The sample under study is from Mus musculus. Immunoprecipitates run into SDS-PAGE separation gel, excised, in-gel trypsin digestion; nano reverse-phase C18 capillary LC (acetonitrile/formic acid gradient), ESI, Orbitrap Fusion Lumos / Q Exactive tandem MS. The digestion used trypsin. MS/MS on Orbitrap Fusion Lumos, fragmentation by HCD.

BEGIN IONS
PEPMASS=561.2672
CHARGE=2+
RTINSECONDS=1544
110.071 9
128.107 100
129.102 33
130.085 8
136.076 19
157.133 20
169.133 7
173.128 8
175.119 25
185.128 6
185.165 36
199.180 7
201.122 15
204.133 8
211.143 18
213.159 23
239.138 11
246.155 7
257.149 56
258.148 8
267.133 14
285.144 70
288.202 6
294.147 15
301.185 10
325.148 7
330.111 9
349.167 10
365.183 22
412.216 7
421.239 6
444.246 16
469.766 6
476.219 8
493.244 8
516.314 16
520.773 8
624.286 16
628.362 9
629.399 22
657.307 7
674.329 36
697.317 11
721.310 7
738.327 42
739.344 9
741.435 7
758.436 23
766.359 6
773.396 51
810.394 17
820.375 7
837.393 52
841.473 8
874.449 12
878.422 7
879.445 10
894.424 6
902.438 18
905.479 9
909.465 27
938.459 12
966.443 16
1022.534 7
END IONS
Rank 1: [Acetyl]-LEVNMQAM[Oxidation]K
Posterior probability: 80%
Not ruled out: other (prob. 20%)
Neutral mass: 1120.520 Da
Fragment assignments: y2 = 294.147, y3 = 365.183, y4 = 493.244, y5 = 624.286, y6 = 738.327, y7 = 837.393, y8 = 966.443, b2 = 285.144, y1-H2O = 129.102, y1-NH3 = 130.085, y3-CH4SO = 301.185, y4-NH3 = 476.219, y6-CH4SO = 674.329, y6-NH3 = 721.310, y7-CH4SO = 773.396, y7-NH3 = 820.375, y8-CH4SO = 902.438, b2-H2O = 267.133, b6-H2O = 739.344, b7-H2O = 810.394, a1 = 128.107, a2 = 257.149